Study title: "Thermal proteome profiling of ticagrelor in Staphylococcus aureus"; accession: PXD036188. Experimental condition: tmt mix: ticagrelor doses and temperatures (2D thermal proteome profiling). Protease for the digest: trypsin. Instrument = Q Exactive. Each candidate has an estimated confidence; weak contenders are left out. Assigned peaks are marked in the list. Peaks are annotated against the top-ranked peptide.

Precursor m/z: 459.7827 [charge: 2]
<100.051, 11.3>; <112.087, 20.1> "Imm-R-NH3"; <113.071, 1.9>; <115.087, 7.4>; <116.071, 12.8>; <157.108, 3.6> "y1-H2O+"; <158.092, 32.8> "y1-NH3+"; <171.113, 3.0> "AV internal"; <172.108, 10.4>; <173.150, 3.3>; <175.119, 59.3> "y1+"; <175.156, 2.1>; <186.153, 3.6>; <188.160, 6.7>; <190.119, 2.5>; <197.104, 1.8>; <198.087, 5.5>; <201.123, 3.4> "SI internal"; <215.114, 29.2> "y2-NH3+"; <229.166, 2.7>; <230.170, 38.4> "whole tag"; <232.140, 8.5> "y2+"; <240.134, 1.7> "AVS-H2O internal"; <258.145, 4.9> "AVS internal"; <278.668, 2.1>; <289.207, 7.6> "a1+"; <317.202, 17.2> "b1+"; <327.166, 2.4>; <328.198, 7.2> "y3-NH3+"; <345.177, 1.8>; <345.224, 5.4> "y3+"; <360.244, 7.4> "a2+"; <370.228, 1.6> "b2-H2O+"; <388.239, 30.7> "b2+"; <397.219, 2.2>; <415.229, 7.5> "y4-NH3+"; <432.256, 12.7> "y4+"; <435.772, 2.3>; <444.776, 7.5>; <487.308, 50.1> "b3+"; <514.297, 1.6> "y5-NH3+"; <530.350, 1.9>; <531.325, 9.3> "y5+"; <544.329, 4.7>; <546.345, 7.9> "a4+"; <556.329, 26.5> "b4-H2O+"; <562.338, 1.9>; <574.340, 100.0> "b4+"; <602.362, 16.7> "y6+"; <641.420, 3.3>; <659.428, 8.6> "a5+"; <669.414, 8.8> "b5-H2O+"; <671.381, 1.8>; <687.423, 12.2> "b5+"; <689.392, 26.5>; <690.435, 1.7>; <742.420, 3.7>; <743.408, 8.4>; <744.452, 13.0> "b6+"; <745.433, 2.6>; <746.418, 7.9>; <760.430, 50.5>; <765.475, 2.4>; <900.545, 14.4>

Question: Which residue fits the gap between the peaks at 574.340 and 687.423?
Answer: The distance between the peaks is 113.083, which fits the residue mass of leucine or isoleucine (L/I), 113.084.

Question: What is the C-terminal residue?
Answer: The residue is arginine (R).

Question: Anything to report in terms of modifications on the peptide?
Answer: Yes. Modification list: a TMT 6/10/11-plex tag on the N-terminus.

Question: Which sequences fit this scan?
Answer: [TMT6plex]-SAVSIGR (almost certain, 99%)

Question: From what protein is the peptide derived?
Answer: RNA-binding transcriptional accessory protein (AS572_13410, A0AAP7YS78), residues 431 to 437; the same sequence is also encoded elsewhere (other genes: 15).

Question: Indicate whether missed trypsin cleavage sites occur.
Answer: Count: 0.

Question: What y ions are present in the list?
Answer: y1, y2, y3, y4, y5 and y6.